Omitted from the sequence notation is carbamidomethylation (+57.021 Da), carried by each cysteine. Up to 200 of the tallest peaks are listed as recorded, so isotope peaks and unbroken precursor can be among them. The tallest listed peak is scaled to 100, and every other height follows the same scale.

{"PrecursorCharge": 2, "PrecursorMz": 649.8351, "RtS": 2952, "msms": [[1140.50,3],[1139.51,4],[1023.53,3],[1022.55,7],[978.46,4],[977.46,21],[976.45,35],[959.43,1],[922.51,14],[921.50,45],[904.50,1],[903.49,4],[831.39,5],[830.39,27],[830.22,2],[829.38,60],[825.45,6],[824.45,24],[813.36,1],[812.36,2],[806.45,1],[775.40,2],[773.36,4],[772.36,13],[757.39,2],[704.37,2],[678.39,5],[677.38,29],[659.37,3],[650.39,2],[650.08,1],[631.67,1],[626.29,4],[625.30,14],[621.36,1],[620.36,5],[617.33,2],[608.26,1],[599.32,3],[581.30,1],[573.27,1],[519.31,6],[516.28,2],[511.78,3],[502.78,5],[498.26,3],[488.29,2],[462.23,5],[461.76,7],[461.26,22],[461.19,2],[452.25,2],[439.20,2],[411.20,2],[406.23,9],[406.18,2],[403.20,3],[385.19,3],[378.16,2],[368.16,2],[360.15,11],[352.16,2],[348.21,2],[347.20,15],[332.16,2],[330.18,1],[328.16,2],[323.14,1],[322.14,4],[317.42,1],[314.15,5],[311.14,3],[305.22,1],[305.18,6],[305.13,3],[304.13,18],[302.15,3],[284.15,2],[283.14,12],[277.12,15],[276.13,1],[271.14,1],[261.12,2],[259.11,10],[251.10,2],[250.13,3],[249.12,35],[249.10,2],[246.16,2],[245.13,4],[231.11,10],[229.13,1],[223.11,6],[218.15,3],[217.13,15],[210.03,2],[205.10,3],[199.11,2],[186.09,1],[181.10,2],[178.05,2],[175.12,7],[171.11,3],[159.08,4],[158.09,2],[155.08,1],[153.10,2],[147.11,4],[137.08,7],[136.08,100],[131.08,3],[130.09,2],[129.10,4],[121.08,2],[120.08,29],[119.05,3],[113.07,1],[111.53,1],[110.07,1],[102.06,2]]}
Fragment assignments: a1 at 102.06; Imm-F at 120.08; Imm-F isotope at 121.08; y1-H2O at 129.10; y1-NH3 at 130.09; y1 at 147.11; y2 at 218.15; a2 at 249.12; a2 isotope at 250.13; b2-H2O at 259.11; b2 at 277.12; int. PFG at 302.15; y3 at 305.18; b3-H2O at 360.15; b3 at 378.16; int. TPFG at 403.20; y4 at 406.23; y9-H2O 2+ at 452.25; y9 2+ at 461.26; y9 2+ isotope at 461.76; y10-H2O 2+ at 502.78; y10 2+ at 511.78; int. PFGTI at 516.28; y5 at 519.31; int. PFGTIT at 617.33; y6 at 620.36; y6 isotope at 621.36; y7-H2O at 659.37; y7 at 677.38; y7 isotope at 678.39; y8-H2O at 806.45; y8 at 824.45; y8 isotope at 825.45; y9-H2O at 903.49; y9 at 921.50; y9 isotope at 922.51; y10 at 1022.55
Leading candidate: EFTPFGTITSAK (near certain, 99%)
Modifications: none
Chemical formula: C60H91N13O19
Calculated monoisotopic mass: 1297.6554 Da
Share of listed intensity explained: 40%
Bonds covered: 10 of 11
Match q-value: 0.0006
Measured neutral mass: 1297.656 Da
Order not fixed by the main ion series: E1-F2
Apparently also in the isolation window: ASYFGFYDTAR [z=2] - b2 at 159.08; y1 at 175.12; y2 at 246.16; b3 at 322.14; y3 at 347.20; y4 at 462.23; y5 at 625.30; y6 at 772.36; y7 at 829.38; y8 at 976.45

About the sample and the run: The digestion used trypsin. Fragmentation was carried out by HCD, with Q Exactive as the instrument.